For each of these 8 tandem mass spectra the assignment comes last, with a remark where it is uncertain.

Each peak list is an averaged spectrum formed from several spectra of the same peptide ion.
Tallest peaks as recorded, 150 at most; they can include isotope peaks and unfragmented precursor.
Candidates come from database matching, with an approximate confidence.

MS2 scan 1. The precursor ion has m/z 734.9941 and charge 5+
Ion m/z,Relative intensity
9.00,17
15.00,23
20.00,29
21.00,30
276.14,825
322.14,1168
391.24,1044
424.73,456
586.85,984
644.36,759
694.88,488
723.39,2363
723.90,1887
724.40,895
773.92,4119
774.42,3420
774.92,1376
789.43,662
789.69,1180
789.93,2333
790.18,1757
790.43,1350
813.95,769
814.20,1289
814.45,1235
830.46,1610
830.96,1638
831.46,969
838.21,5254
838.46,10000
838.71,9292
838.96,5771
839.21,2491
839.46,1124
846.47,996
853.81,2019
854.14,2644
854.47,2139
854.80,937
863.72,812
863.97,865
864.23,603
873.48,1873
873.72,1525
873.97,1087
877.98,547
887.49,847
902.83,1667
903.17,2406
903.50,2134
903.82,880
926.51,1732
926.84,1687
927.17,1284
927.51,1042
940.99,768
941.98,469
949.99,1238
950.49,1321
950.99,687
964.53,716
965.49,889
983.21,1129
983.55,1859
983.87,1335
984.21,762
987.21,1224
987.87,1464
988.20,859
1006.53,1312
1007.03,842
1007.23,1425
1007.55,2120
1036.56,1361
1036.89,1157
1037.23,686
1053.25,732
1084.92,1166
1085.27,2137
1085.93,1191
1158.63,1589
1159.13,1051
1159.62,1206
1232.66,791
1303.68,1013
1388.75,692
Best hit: YGTPPHAGLAFGLDRLTMLLTGTDNIRDVIAFPK (confidence 0.90)
Molecular formula: C167H264N44O47S | Theoretical neutral mass: 3669.9341 Da | Order not shown by the fragments: Y1-T3, P5-A7, G8-L9, G12-M18, N25-A31, F32-K34
Identified fragments: int. AFG 276.14, b3 322.14, y3 391.24, y10^2 586.85, y11^2 644.36, y12^2 694.88, y13^2 723.39, y13^2 iso1 723.90, y13^2 iso2 724.40, y14^2 773.92, y14^2 iso1 774.42, y14^2 iso2 774.92, y15^2 830.46, y15^2 iso1 830.96, y15^2 iso2 831.46, y23^3 853.81, y23^3 iso1 854.14, y23^3 iso2 854.47, y23^3 iso3 854.80, y24^3 902.83, y24^3 iso1 903.17, y24^3 iso2 903.50, y24^3 iso3 903.82, y25^3 926.51, y25^3 iso1 926.84, y25^3 iso2 927.17, y25^3 iso3 927.51, b18-H2O^2 940.99, b18^2 949.99, b18^2 iso1 950.49, b18^2 iso2 950.99, b10 965.49, y27^3 983.21, y27^3 iso1 983.55, y27^3 iso2 983.87, y27^3 iso3 984.21, b19^2 1006.53, b19^2 iso1 1007.03, y30^3 1084.92, y30^3 iso1 1085.27, y12 1388.75

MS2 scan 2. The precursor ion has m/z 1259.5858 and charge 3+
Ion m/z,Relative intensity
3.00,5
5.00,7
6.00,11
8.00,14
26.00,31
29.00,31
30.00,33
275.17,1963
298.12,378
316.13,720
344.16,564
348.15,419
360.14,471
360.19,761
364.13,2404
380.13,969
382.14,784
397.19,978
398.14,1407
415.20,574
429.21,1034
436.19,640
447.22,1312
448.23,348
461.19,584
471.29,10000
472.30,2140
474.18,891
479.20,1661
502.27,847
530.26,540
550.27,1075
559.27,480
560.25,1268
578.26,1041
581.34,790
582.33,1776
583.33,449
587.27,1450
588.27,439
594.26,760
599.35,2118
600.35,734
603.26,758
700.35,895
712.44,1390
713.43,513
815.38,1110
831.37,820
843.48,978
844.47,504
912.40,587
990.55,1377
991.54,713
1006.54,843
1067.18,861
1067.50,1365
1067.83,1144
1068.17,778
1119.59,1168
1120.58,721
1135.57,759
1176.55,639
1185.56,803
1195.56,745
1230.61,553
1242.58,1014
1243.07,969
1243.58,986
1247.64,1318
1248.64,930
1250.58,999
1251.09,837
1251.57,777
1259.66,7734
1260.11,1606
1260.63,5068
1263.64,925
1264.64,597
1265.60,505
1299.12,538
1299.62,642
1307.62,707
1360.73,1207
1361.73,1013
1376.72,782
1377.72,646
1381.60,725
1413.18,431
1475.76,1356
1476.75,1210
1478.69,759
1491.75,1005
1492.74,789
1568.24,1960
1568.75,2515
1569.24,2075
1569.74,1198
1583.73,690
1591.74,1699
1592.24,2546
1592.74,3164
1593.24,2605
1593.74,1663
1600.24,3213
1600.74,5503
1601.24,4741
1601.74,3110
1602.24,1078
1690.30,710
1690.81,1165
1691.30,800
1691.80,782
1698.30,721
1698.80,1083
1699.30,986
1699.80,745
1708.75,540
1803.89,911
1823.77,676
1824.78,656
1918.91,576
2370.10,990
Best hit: YSMPVPMM(ox)NIINGGEHADN(deam)NVDIQEFMIQPVGAK (confidence 0.40) or YSMPVPM(ox)MNIINGGEHADN(deam)NVDIQEFMIQPVGAK (confidence 0.30) or YSMPVPMM(ox)NIINGGEHADNN(deam)VDIQEFMIQPVGAK (confidence 0.30)
The fragments leave the site open.
Identified fragments, taking the likeliest candidate: y3 275.17, int. SMP-H2O 298.12, int. SMP 316.13, b3-H2O 364.13, b3 382.14, int. SMPV 415.20, b4-H2O 461.19, y5 471.29, y5 iso1 472.30, b4 479.20, a5 550.27, b5-H2O 560.25, b5 578.26, y6-NH3 582.33, y6-NH3 iso1 583.33, y6 599.35, y6 iso1 600.35, int. PMM(ox)NI 603.26, y7 712.44, y7 iso1 713.43, y8 843.48, y8 iso1 844.47, y9 990.55, y9 iso1 991.54, y10 1119.59, y10 iso1 1120.58, y22-H2O^2 1176.55, y22^2 1185.56, y11-NH3 1230.61, y23^2 1242.58, y23^2 iso1 1243.07, y23^2 iso2 1243.58, y11 1247.64, y11 iso1 1248.64, y24^2 1299.12, y24^2 iso1 1299.62, y12 1360.73, y12 iso1 1361.73, y13 1475.76, y13 iso1 1476.75, y29-CH4SO^2 1568.24, y29-CH4SO^2 iso1 1568.75, y29-CH4SO^2 iso2 1569.24, y29-CH4SO^2 iso3 1569.74, y29-NH3^2 1591.74, y29-NH3^2 iso1 1592.24, y29-NH3^2 iso2 1592.74, y29-NH3^2 iso3 1593.24, y29^2 1600.24, y29^2 iso1 1600.74, y29^2 iso2 1601.24, y29^2 iso3 1601.74, y31^2 1698.30, y31^2 iso1 1698.80, y31^2 iso2 1699.30, y31^2 iso3 1699.80, y16 1803.89, y17 1918.91, y22 2370.10

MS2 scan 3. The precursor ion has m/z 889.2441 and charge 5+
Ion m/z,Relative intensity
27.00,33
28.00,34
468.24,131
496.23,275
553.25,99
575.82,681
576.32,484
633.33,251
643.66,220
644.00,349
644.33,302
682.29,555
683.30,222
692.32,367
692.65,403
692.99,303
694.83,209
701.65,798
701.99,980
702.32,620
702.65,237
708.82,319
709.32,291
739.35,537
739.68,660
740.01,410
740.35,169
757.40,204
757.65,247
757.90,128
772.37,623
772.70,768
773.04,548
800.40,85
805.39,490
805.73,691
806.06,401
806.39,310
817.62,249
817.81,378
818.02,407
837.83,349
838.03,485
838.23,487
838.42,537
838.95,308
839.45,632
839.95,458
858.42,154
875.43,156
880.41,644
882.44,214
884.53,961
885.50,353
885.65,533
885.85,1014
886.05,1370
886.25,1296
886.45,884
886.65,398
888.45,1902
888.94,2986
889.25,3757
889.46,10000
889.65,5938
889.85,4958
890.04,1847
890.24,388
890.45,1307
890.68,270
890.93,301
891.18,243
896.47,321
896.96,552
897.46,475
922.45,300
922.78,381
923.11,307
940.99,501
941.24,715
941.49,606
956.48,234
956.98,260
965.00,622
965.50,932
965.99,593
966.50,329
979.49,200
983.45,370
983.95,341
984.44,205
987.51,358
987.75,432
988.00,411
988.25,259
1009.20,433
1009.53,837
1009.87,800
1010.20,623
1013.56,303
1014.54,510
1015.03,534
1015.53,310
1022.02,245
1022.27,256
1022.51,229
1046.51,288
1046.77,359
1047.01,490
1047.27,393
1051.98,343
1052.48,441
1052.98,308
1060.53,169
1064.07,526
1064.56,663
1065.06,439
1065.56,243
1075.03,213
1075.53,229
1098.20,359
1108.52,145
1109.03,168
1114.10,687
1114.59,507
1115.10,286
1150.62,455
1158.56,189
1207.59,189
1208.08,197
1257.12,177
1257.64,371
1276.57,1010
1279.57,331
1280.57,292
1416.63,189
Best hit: WATHGEPSEVNAHPHVSEHIVVVHN(deam)GIIEN(deam)HEPLREELK (confidence 0.90)
Molecular formula: C196H297N57O62 | Theoretical neutral mass: 4441.1840 Da | Order not shown by the fragments: W1-A2, P7-A12, P14-E18, G26-E29, P33-K39
Identified fragments: a4 468.24, b4 496.23, b5 553.25, y9^2 575.82, y9^2 iso1 576.32, y10^2 633.33, y16^3 644.00, y16^3 iso1 644.33, b6 682.29, b6 iso1 683.30, b19^3 701.65, b19^3 iso1 701.99, b19^3 iso2 702.32, b19^3 iso3 702.65, b13^2 708.82, b13^2 iso1 709.32, b20^3 739.35, b20^3 iso1 739.68, b20^3 iso2 740.01, b20^3 iso3 740.35, b21^3 772.37, b21^3 iso1 772.70, b21^3 iso2 773.04, b22^3 805.39, b22^3 iso1 805.73, b22^3 iso2 806.06, b22^3 iso3 806.39, y36^5 817.62, y36^5 iso1 817.81, y36^5 iso2 818.02, y37^5 837.83, y37^5 iso1 838.03, y37^5 iso2 838.23, b23^3 838.42, y14^2 839.45, y14^2 iso1 839.95, y7 884.53, precursor-H2O^5 885.65, precursor-NH3^5 885.85, precursor-NH3^5 iso1 886.05, precursor-NH3^5 iso2 886.25, precursor-NH3^5 iso3 886.45, precursor^5 889.25, precursor^5 iso1 889.46, precursor^5 iso2 889.65, precursor^5 iso3 889.85, y15^2 896.96, y15^2 iso1 897.46, b25^3 922.45, b25^3 iso1 922.78, b25^3 iso2 923.11, y16-H2O^2 956.48, y16-H2O^2 iso1 956.98, y16^2 965.50, y16^2 iso1 965.99, y16^2 iso2 966.50, b18^2 983.45, b18^2 iso1 983.95, b18^2 iso2 984.44, y8 1013.56, y17^2 1015.03, y17^2 iso1 1015.53, b19^2 1051.98, b19^2 iso1 1052.48, b19^2 iso2 1052.98, b30^3 1098.20, b20^2 1108.52, b20^2 iso1 1109.03, y19^2 1114.10, y19^2 iso1 1114.59, y19^2 iso2 1115.10, y9 1150.62, b22^2 1207.59, b22^2 iso1 1208.08, b23^2 1257.12, b23^2 iso1 1257.64, b12 1279.57, b12 iso1 1280.57, b13 1416.63

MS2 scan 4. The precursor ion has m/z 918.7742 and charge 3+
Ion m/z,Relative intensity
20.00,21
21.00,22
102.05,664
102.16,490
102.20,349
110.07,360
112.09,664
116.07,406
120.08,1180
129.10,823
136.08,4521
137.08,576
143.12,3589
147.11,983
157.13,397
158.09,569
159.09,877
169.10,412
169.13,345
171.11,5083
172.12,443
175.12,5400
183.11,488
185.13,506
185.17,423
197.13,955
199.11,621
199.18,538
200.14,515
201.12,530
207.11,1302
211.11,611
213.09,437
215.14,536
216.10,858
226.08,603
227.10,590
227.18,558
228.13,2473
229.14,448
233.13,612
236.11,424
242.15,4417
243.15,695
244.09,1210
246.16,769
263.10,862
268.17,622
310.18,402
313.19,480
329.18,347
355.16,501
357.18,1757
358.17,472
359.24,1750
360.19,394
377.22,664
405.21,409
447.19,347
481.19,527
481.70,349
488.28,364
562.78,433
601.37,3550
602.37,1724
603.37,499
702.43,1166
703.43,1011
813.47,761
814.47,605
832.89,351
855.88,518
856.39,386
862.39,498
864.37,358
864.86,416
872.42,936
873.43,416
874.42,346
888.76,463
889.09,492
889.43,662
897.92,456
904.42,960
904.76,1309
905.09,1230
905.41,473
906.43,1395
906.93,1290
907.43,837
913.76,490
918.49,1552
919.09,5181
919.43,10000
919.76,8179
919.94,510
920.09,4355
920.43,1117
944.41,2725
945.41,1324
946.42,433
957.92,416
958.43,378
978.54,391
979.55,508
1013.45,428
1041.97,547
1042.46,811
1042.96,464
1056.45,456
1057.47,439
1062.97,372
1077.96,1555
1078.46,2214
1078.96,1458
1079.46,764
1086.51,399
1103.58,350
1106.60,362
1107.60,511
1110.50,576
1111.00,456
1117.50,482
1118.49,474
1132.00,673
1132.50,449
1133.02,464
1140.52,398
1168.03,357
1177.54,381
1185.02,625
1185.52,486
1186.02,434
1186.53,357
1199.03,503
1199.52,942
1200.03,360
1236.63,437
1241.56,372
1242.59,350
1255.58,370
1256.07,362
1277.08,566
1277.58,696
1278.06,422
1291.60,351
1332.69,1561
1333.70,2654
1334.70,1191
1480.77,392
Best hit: GLAYAPYADLVWC(cam)ET(carb)STPDLELAR (confidence 0.90)
Molecular formula: C123H184N30O40S | Theoretical neutral mass: 2753.3007 Da | Order not shown by the fragments: G1-L2, A5-D19
Identified fragments: immonium E 102.05, immonium R-NH3 112.09, immonium Y 136.08, immonium Y iso1 137.08, a2 143.12, y1-NH3 158.09, immonium W 159.09, b2 171.11, b2 iso1 172.12, y1 175.12, b3 242.15, b3 iso1 243.15, y2 246.16, y3 359.24, a4 377.22, b4 405.21, int. PYAD 447.19, y4 488.28, y5 601.37, y5 iso1 602.37, y5 iso2 603.37, b9-H2O 904.42, b9-H2O iso1 905.41

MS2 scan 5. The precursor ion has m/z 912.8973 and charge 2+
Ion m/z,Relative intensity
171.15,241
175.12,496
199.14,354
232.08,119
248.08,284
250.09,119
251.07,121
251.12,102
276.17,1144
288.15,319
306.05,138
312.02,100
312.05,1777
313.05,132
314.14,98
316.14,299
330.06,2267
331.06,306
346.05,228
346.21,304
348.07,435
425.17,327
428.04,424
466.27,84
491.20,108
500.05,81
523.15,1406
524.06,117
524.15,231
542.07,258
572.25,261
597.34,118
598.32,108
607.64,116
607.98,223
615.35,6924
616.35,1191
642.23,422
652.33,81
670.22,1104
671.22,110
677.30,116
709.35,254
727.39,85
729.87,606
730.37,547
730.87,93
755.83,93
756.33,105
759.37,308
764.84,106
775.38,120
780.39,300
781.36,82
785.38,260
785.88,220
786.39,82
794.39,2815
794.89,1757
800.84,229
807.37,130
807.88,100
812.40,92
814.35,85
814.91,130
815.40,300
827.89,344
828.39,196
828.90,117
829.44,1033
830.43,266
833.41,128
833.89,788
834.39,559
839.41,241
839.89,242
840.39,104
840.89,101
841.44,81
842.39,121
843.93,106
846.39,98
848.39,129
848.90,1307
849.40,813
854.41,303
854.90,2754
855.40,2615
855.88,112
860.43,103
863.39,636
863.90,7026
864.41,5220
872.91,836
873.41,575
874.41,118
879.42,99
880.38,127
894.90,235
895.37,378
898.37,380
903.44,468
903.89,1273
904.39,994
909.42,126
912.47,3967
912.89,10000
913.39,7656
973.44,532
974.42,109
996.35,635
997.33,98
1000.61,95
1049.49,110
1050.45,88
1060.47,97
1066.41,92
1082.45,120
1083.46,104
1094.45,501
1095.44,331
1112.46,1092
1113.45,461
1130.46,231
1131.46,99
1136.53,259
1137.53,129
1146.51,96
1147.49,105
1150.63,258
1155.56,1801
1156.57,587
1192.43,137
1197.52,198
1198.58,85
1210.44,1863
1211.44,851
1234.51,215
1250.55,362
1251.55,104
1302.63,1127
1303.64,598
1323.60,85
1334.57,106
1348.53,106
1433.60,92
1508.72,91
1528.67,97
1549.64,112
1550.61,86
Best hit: VVFMNSGT(ph)EANETAFK (confidence 0.55) or VVFMNS(ph)GTEANETAFK (confidence 0.45)
The fragments leave the site open.
Identified fragments, taking the likeliest candidate: a2 171.15, b2 199.14, y2-H2O 276.17, b3 346.21, y4 466.27, y6 709.35, y14-H3PO4^2 764.84, y7 780.39, y15-H3PO4^2 814.35, precursor-H3PO4^2 863.90, precursor-H3PO4^2 iso1 864.41, b8-H2O 898.37, precursor-H2O^2 903.89, precursor-H2O^2 iso1 904.39, y8 909.42, precursor^2 912.89, precursor^2 iso1 913.39, y10-H3PO4 1049.49, y10-NH3 1130.46, y10-NH3 iso1 1131.46, y11-H3PO4 1136.53, y11-H3PO4 iso1 1137.53, y10 1147.49, y11 1234.51, y12-H3PO4 1250.55, y12-H3PO4 iso1 1251.55, y12 1348.53, b14-H3PO4 1433.60, y14-H3PO4 1528.67

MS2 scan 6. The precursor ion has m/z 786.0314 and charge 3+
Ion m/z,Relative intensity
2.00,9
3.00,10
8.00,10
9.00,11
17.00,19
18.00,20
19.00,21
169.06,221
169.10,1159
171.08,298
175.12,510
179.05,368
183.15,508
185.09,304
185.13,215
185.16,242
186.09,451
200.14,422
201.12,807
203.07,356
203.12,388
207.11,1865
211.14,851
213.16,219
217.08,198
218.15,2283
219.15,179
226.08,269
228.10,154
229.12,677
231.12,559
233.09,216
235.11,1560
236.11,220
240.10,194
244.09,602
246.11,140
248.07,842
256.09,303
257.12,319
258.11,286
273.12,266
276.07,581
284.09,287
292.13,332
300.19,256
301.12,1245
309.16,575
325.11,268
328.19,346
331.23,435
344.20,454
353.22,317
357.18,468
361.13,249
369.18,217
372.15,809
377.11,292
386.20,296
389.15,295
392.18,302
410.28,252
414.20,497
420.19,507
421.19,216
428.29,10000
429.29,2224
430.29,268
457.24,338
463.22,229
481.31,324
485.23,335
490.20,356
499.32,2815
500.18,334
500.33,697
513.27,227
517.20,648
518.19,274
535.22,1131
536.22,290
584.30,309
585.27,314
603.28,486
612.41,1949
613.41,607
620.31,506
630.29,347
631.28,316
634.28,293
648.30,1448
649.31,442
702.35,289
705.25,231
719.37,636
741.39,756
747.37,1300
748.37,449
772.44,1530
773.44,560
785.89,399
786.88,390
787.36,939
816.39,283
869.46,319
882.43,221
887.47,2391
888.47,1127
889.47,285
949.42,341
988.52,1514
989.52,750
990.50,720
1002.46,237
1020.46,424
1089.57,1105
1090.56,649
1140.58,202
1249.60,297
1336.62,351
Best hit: YAGQDIVSN(deam)ASC(cam)TTN(deam)C(cam)LAPLAK (confidence 0.99)
Molecular formula: C98H158N26O37S2 | Theoretical neutral mass: 2355.0723 Da | Order not shown by the fragments: Y1-A2, S8-N9, A21-K22
Identified fragments: int. AP 169.10, int. PL-CO 183.15, int. LA 185.13, int. IV-CO 185.16, int. GQ 186.09, y2-H2O 200.14, y2-NH3 201.12, int. SN(deam) 203.07, a2 207.11, int. PL 211.14, int. IV 213.16, int. TN(deam) 217.08, y2 218.15, y2 iso1 219.15, int. DI 229.12, b2 235.11, b2 iso1 236.11, int. QD 244.09, int. SC(cam) 248.07, int. AGQ 257.12, int. N(deam)C(cam) 276.07, b3 292.13, int. IVS 300.19, int. GQD 301.12, int. DIV 328.19, y3 331.23, int. APLA 353.22, int. QDI 357.18, int. SN(deam)AS 361.13, int. AGQD 372.15, int. TN(deam)C(cam) 377.11, int. N(deam)C(cam)L 389.15, y4-H2O 410.28, int. GQDI 414.20, b4 420.19, b4 iso1 421.19, y4 428.29, y4 iso1 429.29, y4 iso2 430.29, int. TN(deam)C(cam)L 490.20, y5 499.32, y5 iso1 500.33, b5-H2O 517.20, b5-NH3 518.19, b5 535.22, b5 iso1 536.22, y6 612.41, y6 iso1 613.41, a6 620.31, b6-H2O 630.29, b6-NH3 631.28, b6 648.30, b6 iso1 649.31, a7 719.37, b7 747.37, b7 iso1 748.37, y7 772.44, y7 iso1 773.44, b8-H2O 816.39, y8 887.47, y8 iso1 888.47, y8 iso2 889.47, b9 949.42, y9 988.52, y9 iso1 989.52, b10-H2O 1002.46, b10 1020.46, y10 1089.57, y10 iso1 1090.56, y11 1249.60, y12 1336.62

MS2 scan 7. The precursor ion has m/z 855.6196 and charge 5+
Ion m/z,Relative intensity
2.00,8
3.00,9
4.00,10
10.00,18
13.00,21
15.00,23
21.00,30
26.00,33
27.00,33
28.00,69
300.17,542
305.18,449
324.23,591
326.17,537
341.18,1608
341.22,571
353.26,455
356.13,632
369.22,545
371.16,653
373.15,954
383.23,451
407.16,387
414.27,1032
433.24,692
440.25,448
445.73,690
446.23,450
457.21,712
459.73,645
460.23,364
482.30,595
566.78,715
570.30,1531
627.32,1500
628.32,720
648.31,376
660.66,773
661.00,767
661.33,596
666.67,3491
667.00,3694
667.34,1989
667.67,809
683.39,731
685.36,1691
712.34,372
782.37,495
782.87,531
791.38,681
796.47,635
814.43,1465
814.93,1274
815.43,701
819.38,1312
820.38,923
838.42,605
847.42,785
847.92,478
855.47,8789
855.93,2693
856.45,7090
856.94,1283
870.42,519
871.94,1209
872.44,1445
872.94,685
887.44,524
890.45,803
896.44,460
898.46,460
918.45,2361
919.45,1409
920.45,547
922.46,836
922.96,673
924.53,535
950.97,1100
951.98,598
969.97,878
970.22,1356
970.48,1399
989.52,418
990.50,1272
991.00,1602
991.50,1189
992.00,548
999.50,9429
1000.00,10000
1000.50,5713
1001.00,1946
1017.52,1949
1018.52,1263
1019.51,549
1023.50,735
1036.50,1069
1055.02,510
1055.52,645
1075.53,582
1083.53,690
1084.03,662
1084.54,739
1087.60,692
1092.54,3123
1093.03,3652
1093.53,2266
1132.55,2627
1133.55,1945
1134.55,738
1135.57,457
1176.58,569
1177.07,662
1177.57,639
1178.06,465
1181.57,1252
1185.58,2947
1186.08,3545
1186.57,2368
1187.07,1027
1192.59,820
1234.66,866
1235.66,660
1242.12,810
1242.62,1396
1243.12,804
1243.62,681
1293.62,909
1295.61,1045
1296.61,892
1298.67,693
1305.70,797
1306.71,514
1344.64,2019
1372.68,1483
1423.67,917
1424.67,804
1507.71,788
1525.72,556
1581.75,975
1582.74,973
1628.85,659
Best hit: YVDRNGNVVDYQTGPIIWGEPGTN(deam)GQHAFYQLIHQGTK (confidence 0.98)
Molecular formula: C192H281N53O59 | Theoretical neutral mass: 4273.0617 Da | Order not shown by the fragments: Y1-N5, G6-N7, T13-G14, G19-E20, G25-H27, G36-K38
Identified fragments: int. IW 300.17, y3 305.18, int. PII 324.23, int. TGPI 369.22, int. PGTN(deam) 371.16, int. WGE 373.15, int. DYQ 407.16, y4 433.24, b8^2 459.73, b8^2 iso1 460.23, b10^2 566.78, y5 570.30, b5 648.31, y18^3 666.67, y18^3 iso1 667.00, y18^3 iso2 667.34, y18^3 iso3 667.67, y6 683.39, b12^2 712.34, b14-H2O^2 782.37, b14-H2O^2 iso1 782.87, b14^2 791.38, y7 796.47, y14^2 814.43, y14^2 iso1 814.93, y14^2 iso2 815.43, b7 819.38, b7 iso1 820.38, y15^2 871.94, y15^2 iso1 872.44, y15^2 iso2 872.94, b16-H2O^2 887.44, a8 890.45, b16^2 896.44, y24^3 898.46, b8 918.45, b8 iso1 919.45, b8 iso2 920.45, y16^2 922.46, y16^2 iso1 922.96, y8 924.53, y17^2 950.97, a9 989.52, y18^2 999.50, y18^2 iso1 1000.00, y18^2 iso2 1000.50, y18^2 iso3 1001.00, b9 1017.52, b9 iso1 1018.52, b9 iso2 1019.51, y19-H2O^2 1055.02, y19-H2O^2 iso1 1055.52, y20-H2O^2 1083.53, y20-H2O^2 iso1 1084.03, y20-H2O^2 iso2 1084.54, y9 1087.60, y20^2 1092.54, y20^2 iso1 1093.03, y20^2 iso2 1093.53, b10 1132.55, b10 iso1 1133.55, b10 iso2 1134.55, b10 iso3 1135.57, y21-H2O^2 1176.58, y21-H2O^2 iso1 1177.07, y21-H2O^2 iso2 1177.57, y21-H2O^2 iso3 1178.06, y21^2 1185.58, y21^2 iso1 1186.08, y21^2 iso2 1186.57, y21^2 iso3 1187.07, y10 1234.66, y10 iso1 1235.66, y22^2 1242.12, y22^2 iso1 1242.62, y22^2 iso2 1243.12, y22^2 iso3 1243.62, b11 1295.61, b11 iso1 1296.61, y23^2 1298.67, y11 1305.70, y11 iso1 1306.71, b12 1423.67, b12 iso1 1424.67, b14 1581.75, b14 iso1 1582.74

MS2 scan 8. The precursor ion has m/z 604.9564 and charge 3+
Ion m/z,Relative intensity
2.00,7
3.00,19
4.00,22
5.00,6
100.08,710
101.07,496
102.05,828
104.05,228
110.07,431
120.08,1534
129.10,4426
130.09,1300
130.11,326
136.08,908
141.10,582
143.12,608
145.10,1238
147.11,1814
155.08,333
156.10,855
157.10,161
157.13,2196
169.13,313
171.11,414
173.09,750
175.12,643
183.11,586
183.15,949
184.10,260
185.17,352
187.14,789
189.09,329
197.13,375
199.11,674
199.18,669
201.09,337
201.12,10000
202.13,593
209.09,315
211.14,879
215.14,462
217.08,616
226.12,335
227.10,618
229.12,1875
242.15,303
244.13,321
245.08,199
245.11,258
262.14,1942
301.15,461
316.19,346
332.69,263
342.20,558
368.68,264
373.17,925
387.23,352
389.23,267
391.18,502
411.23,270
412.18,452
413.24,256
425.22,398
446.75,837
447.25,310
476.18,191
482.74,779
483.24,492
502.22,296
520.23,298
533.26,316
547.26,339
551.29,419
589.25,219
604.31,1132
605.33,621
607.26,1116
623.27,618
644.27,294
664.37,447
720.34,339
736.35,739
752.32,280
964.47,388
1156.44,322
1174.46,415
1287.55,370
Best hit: DIIAILGMDELSEEDK + a sodium ion in place of a proton (+21.982 Da) (site open) (confidence 0.99)
Identified fragments: immonium E 102.05, immonium M 104.05, y1-H2O 129.10, y1-NH3 130.09, y1-H2O iso1 130.11, int. LG-CO 143.12, y1 147.11, int. LG 171.11, int. SE-CO 189.09, a2 201.12, a2 iso1 202.13, int. SE 217.08, b2 229.12, y2-H2O 244.13, int. ED 245.08, y2-NH3 245.11, y2 262.14, b3 342.20, y3-H2O 373.17, y3 391.18, b4 413.24, y4-H2O 502.22, y4 520.23, y5-H2O 589.25, y5 607.26, y11^2 644.27, y6 720.34, b9 964.47, y10-H2O 1156.44, y10 1174.46, y11 1287.55

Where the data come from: This sample is of Escherichia coli origin. The peptide ions were fragmented by HCD.